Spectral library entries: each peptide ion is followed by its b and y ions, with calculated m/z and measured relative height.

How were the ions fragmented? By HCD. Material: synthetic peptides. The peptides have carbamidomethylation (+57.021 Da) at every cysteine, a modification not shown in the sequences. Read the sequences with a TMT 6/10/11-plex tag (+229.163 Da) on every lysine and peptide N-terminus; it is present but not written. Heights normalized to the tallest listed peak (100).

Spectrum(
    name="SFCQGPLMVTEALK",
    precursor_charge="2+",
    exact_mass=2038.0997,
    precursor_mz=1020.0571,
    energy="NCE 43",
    mass_to_charge=[317.2022, 376.2757, 464.2707, 489.3598, 560.3969, 624.3013, 689.4395, 752.3599, 790.4872, 809.3813, 889.5556, 906.4341, 1019.5182, 1150.5586, 1230.7329, 1249.6271, 1287.7544, 1350.6748, 1479.7173],
    intensity=[71, 100, 44, 32, 37, 43, 14, 36, 20, 47, 9, 6, 31, 13, 2, 3, 2, 2, 2],
    assignment=["b1", "y1", "b2", "y2", "y3", "b3", "y4", "b4", "y5", "b5", "y6", "b6", "b7", "b8", "y9", "b9", "y10", "b10", "b11"]
)

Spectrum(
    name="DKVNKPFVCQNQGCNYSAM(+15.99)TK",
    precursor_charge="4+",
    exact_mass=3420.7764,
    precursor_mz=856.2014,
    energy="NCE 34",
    mass_to_charge=[345.1971, 351.7312, 376.2757, 424.9463, 458.2868, 477.3234, 506.3200, 539.3428, 592.6863, 624.3588, 635.3726, 636.9158, 673.3868, 685.4421, 695.3959, 702.4550, 716.0731, 735.0802, 758.9764, 782.4280, 788.4238, 801.5234, 808.5106, 826.4380, 888.5259, 915.5664, 952.5552, 1009.5767, 1073.6060, 1102.1167, 1239.1534, 1272.8243],
    intensity=[51, 6, 100, 13, 6, 88, 29, 23, 25, 34, 29, 73, 48, 7, 30, 13, 30, 23, 56, 52, 13, 8, 49, 12, 26, 16, 34, 43, 11, 18, 9, 11],
    assignment=["b1", "b2^2", "y1", "b5^3", "b4^2", "y2", "b7^3", "b8^3", "b9^3", "y3", "b10^3", "b5^2", "b11^3", "b6^2", "y4", "b2", "b12^3", "b13^3", "b7^2", "y5", "b14^3", "b3", "b8^2", "b15^3", "b9^2", "b4", "b10^2", "b11^2", "b12^2", "b13^2", "b15^2", "b5"]
)

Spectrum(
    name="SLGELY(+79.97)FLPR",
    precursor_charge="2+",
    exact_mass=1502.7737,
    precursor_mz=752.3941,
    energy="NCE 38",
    mass_to_charge=[175.1190, 272.1717, 317.2022, 385.2558, 430.2863, 487.3078, 532.3242, 616.3503, 729.4344, 775.3539, 888.4379, 972.4641, 1017.4805, 1074.5020, 1119.5325, 1187.5861, 1232.6166],
    intensity=[38, 100, 52, 13, 29, 16, 9, 39, 46, 8, 18, 40, 2, 25, 30, 15, 17],
    assignment=["y1", "y2", "b1", "y3", "b2", "b3", "y4", "b4", "b5", "y5", "y6", "b6", "y7", "y8", "b7", "y9", "b8"]
)

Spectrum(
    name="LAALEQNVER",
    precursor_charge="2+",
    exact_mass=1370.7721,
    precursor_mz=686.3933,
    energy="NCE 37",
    mass_to_charge=[175.1190, 304.1616, 343.2543, 403.2299, 414.2914, 485.3285, 517.2729, 598.4125, 645.3315, 727.4551, 774.3741, 855.5137, 887.4581, 958.4952, 969.5566, 1029.5323, 1068.6251, 1197.6677],
    intensity=[95, 9, 70, 8, 49, 65, 7, 66, 44, 67, 19, 32, 24, 39, 44, 100, 12, 25],
    assignment=["y1", "y2", "b1", "y3", "b2", "b3", "y4", "b4", "y5", "b5", "y6", "b6", "y7", "y8", "b7", "y9", "b8", "b9"]
)